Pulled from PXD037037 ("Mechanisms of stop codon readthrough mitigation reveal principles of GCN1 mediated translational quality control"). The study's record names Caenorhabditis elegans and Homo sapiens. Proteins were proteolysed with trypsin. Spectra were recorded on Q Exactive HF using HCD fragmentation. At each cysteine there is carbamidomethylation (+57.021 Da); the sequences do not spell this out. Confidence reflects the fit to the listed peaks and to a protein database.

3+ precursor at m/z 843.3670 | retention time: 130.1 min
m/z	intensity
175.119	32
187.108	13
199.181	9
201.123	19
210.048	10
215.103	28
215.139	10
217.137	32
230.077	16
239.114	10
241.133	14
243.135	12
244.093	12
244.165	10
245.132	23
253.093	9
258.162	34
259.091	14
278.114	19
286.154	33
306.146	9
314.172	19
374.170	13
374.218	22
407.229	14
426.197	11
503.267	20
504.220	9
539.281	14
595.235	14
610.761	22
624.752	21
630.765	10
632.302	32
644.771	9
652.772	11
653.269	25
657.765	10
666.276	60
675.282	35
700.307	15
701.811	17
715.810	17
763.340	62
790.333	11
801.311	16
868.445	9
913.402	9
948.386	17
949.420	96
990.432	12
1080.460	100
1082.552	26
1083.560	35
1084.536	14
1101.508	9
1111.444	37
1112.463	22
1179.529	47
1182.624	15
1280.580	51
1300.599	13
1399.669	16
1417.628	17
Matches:
#1 AAYNEHDFYHTVMWMEEAQR (0.99)
Backbone bonds with an ion: 13 of 19
Residues the ladder does not order: A1-Y3, N4-E5, H6-D7, A18-Q19
Peaks accounted for: y1 at 175.12; internal TV at 201.12; internal HT at 239.11; internal NE at 244.09; internal HD at 253.09; internal EE at 259.09; internal YN at 278.11; y2-NH3 at 286.15; b3 at 306.15; y3 at 374.22; b10(2+) at 624.75; y5 at 632.30; b11-H2O(2+) at 666.28; b11(2+) at 675.28; y11-H2O(2+) at 700.31; b12-H2O(2+) at 715.81; y6 at 763.34; b13(2+) at 790.33; b7 at 801.31; y14-NH3(2+) at 913.40; b8 at 948.39; y7 at 949.42; y15(2+) at 990.43; y8 at 1080.46; b9 at 1111.44; y9 at 1179.53; y10 at 1280.58; y11 at 1417.63